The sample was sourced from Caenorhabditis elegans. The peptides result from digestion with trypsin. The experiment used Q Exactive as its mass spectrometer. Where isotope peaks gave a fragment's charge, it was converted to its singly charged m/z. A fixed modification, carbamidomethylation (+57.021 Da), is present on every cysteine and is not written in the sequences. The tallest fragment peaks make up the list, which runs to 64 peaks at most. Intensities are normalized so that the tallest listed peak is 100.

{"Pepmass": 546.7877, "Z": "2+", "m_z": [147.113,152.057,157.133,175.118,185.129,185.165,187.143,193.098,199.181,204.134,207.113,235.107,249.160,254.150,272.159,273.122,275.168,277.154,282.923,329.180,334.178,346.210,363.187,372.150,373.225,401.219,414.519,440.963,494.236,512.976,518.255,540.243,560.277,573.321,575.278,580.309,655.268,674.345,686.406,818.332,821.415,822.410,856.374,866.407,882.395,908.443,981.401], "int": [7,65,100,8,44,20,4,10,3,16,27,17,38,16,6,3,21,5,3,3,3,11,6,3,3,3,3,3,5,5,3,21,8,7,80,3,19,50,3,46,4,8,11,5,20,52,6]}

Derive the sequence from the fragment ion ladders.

Precursor m/z 546.7877 at 2+ works out to 1091.561 Da neutral mass.

y series, read from the C-terminus, starting from water plus a proton (19.018):
y1 147.113: +128.095 = K
y2 204.134: +57.021 = G
y3 275.168: +71.034 = A
y4 346.210: +71.042 = A
y6 518.255: +172.045 = possibly D + G
y7 575.278: +57.023 = G
y8 674.345: +99.067 = V
y9 821.415: +147.070 = F
y10 908.443: +87.028 = S
Step from the last y ion to MH+: 184.13 = possibly A + L/I

b series, reading in from the N-terminus, initial value a proton (1.007):
b2 185.129: +184.122 = possibly A + L/I
b3 272.159: +87.030 = S

Reading, N- to C-terminus: {184.122}SFVG{172.045}AAGK (unresolved stretches are given as masses).

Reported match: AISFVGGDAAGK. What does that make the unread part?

- AI: calculated 184.121, observed 184.122
- GD: calculated 172.048, observed 172.045
Its calculated mass is 1091.561 Da, and the precursor gives 1091.561.

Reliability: 99%
Fragment assignments:
147.113	y(1)
157.133	a(2)
185.129	b(2)
204.134	y(2)
207.113	int(SF-CO)
235.107	int(SF)
254.150	b(3)-H2O
272.159	b(3)
275.168	y(3)
329.180	y(4)-NH3
334.178	int(SFV)
346.210	y(4)
401.219	b(4)-H2O
518.255	y(6)
575.278	y(7)
674.345	y(8)
821.415	y(9)
908.443	y(10)